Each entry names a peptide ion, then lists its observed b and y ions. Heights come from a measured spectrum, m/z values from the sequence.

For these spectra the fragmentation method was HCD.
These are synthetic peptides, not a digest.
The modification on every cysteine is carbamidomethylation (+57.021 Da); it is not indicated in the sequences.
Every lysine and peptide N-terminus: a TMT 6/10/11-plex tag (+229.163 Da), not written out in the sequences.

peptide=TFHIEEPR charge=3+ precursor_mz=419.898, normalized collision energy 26
175.119	8	y1
272.172	85	y2
308.176	92	b3^2
322.174	10	y5^2
331.218	10	b1
364.718	15	b4^2
390.704	8	y6^2
401.214	19	y3
429.240	27	b5^2
478.286	87	b2
493.761	35	b6^2
530.257	100	y4
615.345	79	b3
643.341	63	y5

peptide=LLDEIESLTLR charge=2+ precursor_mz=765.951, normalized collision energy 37
175.119	96	y1
288.203	13	y2
343.254	97	b1
389.251	10	y3
456.338	36	b2
502.335	7	y4
571.365	100	b3
589.367	58	y5
700.408	62	b4
718.409	14	y6
813.492	34	b5
831.493	24	y7
942.535	42	b6
960.536	57	y8
1029.567	25	b7
1075.563	28	y9
1142.651	8	b8
1188.647	43	y10
1243.698	9	b9
1356.782	10	b10

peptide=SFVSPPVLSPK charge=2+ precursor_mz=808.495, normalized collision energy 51
317.202	100	b1
376.276	27	y1
464.271	72	b2
473.328	43	y2
560.361	10	y3
563.339	25	b3
650.371	17	b4
673.445	3	y4
747.424	1	b5
869.566	1	y6

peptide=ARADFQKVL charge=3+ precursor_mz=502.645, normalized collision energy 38
132.102	3	y1
229.158	6	b2^2
231.170	5	y2
264.676	1	b3^2
301.207	1	b1
322.190	100	b4^2
395.724	2	b5^2
459.753	7	b6^2
588.428	11	y3
638.382	3	b7^2
643.372	5	b4
716.487	3	y4
790.441	1	b5
863.555	12	y5
918.500	3	b6

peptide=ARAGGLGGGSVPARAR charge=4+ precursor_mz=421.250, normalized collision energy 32
175.119	12	y1
229.158	7	b2^2
246.156	4	y2
285.677	30	y5^2
301.207	1	b1
321.698	2	b5^2
335.211	3	y6^2
378.240	3	b6^2
378.727	3	y7^2
402.257	1	y3
406.751	6	b7^2
407.238	8	y8^2
435.261	9	b8^2
435.749	16	y9^2
463.772	35	b9^2
464.260	84	y10^2
473.294	3	y4
479.614	10	b14^3
503.293	6	b15^3
507.288	100	b10^2
520.802	8	y11^2
549.312	6	y12^2
556.822	19	b11^2
570.347	29	y5
577.823	8	y13^2
613.342	8	y14^2
640.867	2	b13^2
926.537	2	b9
927.512	2	y10
1013.569	5	b10